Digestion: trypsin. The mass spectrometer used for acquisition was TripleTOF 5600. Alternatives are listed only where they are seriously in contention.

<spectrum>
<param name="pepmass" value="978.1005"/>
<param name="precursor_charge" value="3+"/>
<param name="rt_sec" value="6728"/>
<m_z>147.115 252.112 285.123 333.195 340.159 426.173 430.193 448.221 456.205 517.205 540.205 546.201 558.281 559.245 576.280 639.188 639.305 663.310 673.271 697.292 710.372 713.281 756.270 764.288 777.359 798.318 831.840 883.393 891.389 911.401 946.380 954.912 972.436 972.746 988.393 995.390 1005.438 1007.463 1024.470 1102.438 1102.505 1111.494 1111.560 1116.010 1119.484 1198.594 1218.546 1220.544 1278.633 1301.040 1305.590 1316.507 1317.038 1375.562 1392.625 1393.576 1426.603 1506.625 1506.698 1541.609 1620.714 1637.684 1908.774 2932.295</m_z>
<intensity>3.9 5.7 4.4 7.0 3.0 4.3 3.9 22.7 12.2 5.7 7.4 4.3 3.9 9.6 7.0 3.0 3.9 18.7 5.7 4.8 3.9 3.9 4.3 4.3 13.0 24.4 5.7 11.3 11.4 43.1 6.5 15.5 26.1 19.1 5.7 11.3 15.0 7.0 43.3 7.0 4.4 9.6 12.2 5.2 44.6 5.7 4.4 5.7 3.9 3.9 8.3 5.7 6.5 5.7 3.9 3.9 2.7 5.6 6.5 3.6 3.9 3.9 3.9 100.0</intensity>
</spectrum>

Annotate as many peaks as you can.
  147.115 y1 +K
  333.195 y2 +W
  448.221 y3 +D
  576.280 y4 +Q
  663.310 y5 +S
  777.359 y6 +N
  891.389 y7 +N
  1005.438 y8 +N
  1119.484 y9 +N
  1218.546 y10 +V
  1305.590 y11 +S
  1392.625 y12 +S
  1620.714 y14 +NN
  1908.774 y17 +SSN
  954.912 y17++
  252.112 b2 +HN
  426.173 b4 +SS
  798.318 b8
  911.401 b9 +I
  456.205 b9++
  1024.470 b10 +L
  1111.494 b11 +S
  1426.603 b14 +SNN
  1393.576 b26++
  559.245 y4-NH3
  988.393 y8-NH3
  1102.438 y9-NH3
  1375.562 y12-NH3
  946.380 y17-NH3++
  1116.010 y20-H2O++
  1007.463 b10-NH3
  972.436 precursor-NH3+++
  2932.295 precursor
  517.205 int SQDW

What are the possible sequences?
* HNSSNSGNILSSNNNSSVNNNNSQDWK (confidence 99%)

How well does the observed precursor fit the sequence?
The m/z calculates to 978.0982, so the error is +2.3 ppm.